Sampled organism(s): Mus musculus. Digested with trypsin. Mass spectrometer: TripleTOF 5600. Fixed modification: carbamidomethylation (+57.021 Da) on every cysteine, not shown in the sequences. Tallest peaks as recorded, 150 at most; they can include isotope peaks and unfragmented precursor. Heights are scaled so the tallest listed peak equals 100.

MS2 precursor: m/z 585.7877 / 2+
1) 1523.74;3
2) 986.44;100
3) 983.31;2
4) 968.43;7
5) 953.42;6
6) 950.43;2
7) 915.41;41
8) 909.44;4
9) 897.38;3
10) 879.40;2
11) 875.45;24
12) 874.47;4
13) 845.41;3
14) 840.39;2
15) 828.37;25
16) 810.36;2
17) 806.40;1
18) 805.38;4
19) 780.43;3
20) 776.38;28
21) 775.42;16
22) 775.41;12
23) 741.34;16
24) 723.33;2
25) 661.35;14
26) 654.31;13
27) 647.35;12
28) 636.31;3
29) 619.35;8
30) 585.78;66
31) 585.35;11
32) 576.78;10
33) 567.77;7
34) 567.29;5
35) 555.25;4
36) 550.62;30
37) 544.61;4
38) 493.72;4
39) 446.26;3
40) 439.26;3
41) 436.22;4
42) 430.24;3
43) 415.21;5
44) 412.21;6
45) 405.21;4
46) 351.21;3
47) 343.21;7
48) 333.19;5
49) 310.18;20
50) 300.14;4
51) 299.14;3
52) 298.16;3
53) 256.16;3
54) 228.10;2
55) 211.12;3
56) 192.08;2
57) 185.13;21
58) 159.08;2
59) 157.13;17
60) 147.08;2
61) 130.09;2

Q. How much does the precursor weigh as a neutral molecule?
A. Neutral mass = 2 × (m/z − 1.00728) = 1169.561 Da.

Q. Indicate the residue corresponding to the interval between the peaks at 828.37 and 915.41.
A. The residue mass of serine (S) is 87.03, which matches the gap of 87.04.

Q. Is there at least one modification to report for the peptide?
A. No, none.

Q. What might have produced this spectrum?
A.
1. ALASSSSFSDAK | 0.99

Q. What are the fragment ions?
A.
* 157.13 = a(2)
* 159.08 = int AS
* 185.13 = b(2)
* 412.21 = b(5)-H2O
* 430.24 = b(5)
* 493.72 = y(10)++
* 576.78 = precursor-H2O++
* 585.78 = precursor++
* 636.31 = y(6)-H2O
* 654.31 = y(6)
* 723.33 = y(7)-H2O
* 741.34 = y(7)
* 810.36 = y(8)-H2O
* 828.37 = y(8)
* 897.38 = y(9)-H2O
* 915.41 = y(9)
* 953.42 = b(10)
* 968.43 = y(10)-H2O
* 986.44 = y(10)

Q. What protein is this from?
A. Nostrin (Nostrin, Q6WKZ7), residues 329 to 340.

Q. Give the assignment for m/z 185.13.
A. That peak, m/z 185.13, is b(2): the first 2 residues (AL), charge 1+.

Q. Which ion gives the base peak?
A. At m/z 986.44: y(10), corresponding to the last 10 residues (ASSSSFSDAK), charge 1+.

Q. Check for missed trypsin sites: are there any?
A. Missed cleavages: none.